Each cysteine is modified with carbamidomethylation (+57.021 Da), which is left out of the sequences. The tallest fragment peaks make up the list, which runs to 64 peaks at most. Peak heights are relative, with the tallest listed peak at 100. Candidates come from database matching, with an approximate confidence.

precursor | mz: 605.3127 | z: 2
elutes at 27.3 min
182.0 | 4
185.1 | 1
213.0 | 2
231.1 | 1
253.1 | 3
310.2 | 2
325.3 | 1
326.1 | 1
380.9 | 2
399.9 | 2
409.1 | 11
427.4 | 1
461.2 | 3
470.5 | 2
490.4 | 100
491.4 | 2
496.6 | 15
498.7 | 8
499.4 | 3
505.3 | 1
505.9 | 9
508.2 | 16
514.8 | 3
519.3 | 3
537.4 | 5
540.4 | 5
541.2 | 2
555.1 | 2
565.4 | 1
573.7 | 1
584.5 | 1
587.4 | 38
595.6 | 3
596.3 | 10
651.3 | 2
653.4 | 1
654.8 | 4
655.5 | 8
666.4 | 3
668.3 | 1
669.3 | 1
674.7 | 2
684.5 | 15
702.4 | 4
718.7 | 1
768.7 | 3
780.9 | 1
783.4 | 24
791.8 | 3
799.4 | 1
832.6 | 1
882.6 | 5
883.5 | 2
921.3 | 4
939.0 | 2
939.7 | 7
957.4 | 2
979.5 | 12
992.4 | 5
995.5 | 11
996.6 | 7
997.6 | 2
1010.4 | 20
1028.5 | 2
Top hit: ETPVKFPGTAY (near certain, 99%)
Molecular formula: C57H84N12O17
Theoretical neutral mass: 1208.6077 Da
Precursor mass error: +2.6 ppm
Matched intensity: 59%
Cleavages seen: 6 of 10
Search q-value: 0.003
Measured neutral mass: 1208.611 Da
Order not fixed by the main ion series: E1-T2, K5-F6, P7-T9
Ions assigned:
mz,ion
490.4,y9++
783.4,y7
1010.4,b10-H2O
508.2,y5
684.5,b6-H2O
979.5,y9
409.1,b4-H2O
596.3,parent-H2O++
505.9,b10-H2O++
939.7,b9-H2O
882.6,y8
537.4,b5-H2O
702.4,b6
182.0,y1
253.1,y2
883.5,y8 M+1
957.4,b9

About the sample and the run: The study covers Acetobacterium wieringae and Anaerotignum neopropionicum DSM 3847. The sample: strain: Acetobacterium wieringae strain JM + Anaerotignum neopropionicum DSM 3847; material: cell pellet; treatment: carbon monoxide with 20 mM acetate; medium: basal medium with 1 mM formate, 0.1 g/L yeast extract, 20 mM acetate, CO/N2/CO2 (50:30:20) headspace; time: day 4; extract: SDS lysate, in-gel trypsin digest; fraction: gel slice 1. Proteins were subjected to digestion with trypsin. Run on LTQ Orbitrap, fragmented with CID. Low-resolution MS/MS; allow 0.5 m/z on fragment masses.